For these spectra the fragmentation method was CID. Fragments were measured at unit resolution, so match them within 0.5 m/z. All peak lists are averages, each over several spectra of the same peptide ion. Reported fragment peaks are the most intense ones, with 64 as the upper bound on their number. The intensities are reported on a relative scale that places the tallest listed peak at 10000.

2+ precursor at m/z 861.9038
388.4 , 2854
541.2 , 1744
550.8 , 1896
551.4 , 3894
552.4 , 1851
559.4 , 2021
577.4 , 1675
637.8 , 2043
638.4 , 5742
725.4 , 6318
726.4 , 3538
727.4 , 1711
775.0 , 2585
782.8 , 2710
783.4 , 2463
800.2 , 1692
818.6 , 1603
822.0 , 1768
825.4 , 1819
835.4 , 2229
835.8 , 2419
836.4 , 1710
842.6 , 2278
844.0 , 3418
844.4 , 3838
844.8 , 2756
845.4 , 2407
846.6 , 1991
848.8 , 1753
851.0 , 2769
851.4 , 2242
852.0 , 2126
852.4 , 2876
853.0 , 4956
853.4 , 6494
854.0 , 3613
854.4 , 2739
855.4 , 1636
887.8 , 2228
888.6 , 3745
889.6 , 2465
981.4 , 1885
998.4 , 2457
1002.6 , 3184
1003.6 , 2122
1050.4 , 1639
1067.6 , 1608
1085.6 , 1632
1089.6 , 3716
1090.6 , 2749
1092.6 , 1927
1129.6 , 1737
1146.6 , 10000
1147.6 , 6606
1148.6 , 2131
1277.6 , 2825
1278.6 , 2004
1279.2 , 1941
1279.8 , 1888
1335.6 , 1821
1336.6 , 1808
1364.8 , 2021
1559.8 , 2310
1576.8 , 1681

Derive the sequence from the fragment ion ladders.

The precursor ion (m/z 861.9038, charge 2+) has a neutral mass of 1721.793 Da.

Here is the y series, read from the C-terminus and starting from water plus a proton (19.018):
y? 388.4: +369.4 = an open gap
y? 551.4: +163.0 = Y
y? 638.4: +87.0 = S
y? 725.4: +87.0 = S
y? 888.6: +163.2 = Y
y? 1002.6: +114.0 = N
y? 1089.6: +87.0 = S
y? 1146.6: +57.0 = G
y? 1277.6: +131.0 = M
y? 1364.8: +87.2 = S
Last y ion to MH+: 358.0 = an open gap

b series, N-terminal end first, starting from the mass of a proton (1.007):
b? 577.4: +576.4 = an open gap
b? 835.4: +258.0 = perhaps E + E
b? 998.4: +163.0 = Y
b? 1085.6: +87.2 = S
b? 1335.6: +250.0 = a gap that may be C + F, or C + M(+15.99), or H + L/I, or S + Y (this step gives no order)
b? 1576.8: +241.2 = a gap that may be K/Q + L/I (this step gives no order)
Final b -> MH+ less water: 128.0 = K/Q

What the steps support is {358.0}SMGSNYSSY{241.2}(K/Q); they leave the rest open.

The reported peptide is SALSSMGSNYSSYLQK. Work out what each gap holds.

The gap of 358.0 is SALS, calculated 358.185.
The gap of 241.2 is LQ, calculated 241.143.
The whole peptide comes to 1721.793 Da, against 1721.793 measured.

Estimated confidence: high, 99%
Labelled peaks:
y10: 1146.6
y10+i: 1147.6
y6: 725.4
y5: 638.4
prec-18^2: 853.0
y4: 551.4
y7: 888.6
y9: 1089.6
y6+i: 726.4
y8: 1002.6
y3: 388.4
y11: 1277.6
y9+i: 1090.6
y7+i: 889.6
b10: 998.4
b15-17: 1559.8
b9: 835.4
y8+i: 1003.6
b6-18: 559.4
y12: 1364.8
y11+i: 1278.6
b10-17: 981.4
y4+i: 552.4
b13: 1335.6
b13+i: 1336.6
y10-17: 1129.6
b15: 1576.8
b6: 577.4
b11: 1085.6
b11-18: 1067.6
y15^2: 818.6